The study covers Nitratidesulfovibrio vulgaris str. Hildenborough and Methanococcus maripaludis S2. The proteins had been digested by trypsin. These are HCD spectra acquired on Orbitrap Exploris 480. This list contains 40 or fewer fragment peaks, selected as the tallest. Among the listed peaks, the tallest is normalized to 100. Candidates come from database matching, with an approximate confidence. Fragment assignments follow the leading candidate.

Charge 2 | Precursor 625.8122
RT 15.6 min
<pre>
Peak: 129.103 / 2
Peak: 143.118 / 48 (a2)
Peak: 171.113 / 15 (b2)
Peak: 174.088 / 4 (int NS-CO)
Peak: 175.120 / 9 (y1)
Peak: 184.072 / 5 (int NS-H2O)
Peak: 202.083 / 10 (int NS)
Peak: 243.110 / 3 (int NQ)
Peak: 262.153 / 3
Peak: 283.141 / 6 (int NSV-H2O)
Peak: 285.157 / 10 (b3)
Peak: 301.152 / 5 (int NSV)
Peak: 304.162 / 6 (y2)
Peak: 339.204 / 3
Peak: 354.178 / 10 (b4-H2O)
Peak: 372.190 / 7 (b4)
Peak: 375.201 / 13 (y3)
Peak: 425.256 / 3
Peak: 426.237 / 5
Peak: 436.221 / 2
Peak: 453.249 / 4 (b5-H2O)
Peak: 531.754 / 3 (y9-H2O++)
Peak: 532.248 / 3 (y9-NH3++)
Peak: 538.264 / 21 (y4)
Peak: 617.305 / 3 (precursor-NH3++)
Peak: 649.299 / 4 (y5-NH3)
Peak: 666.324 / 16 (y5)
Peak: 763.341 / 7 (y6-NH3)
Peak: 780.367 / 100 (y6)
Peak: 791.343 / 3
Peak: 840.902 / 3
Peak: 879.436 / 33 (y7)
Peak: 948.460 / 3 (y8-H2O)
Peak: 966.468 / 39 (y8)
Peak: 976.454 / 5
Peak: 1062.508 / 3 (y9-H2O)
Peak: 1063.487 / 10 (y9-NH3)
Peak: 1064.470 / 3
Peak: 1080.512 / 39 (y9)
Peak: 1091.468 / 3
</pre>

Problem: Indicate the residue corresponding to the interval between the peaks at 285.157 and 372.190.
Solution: Difference 87.033, in line with serine (S) (residue mass 87.032).

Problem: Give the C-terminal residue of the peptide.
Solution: Arginine, symbol R.

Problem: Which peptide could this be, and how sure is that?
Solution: GINSVNQYAER, 0.99

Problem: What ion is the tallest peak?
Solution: m/z 780.367 is y6: the last 6 residues (NQYAER), charge 1+.

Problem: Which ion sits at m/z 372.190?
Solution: The m/z 372.190 peak is b4, meaning the first 4 residues (GINS), charge 1+.

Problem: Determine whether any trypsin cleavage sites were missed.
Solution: Count: 0.

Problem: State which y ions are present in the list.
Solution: y1, y2, y3, y4, y5, y6, y7, y8 and y9.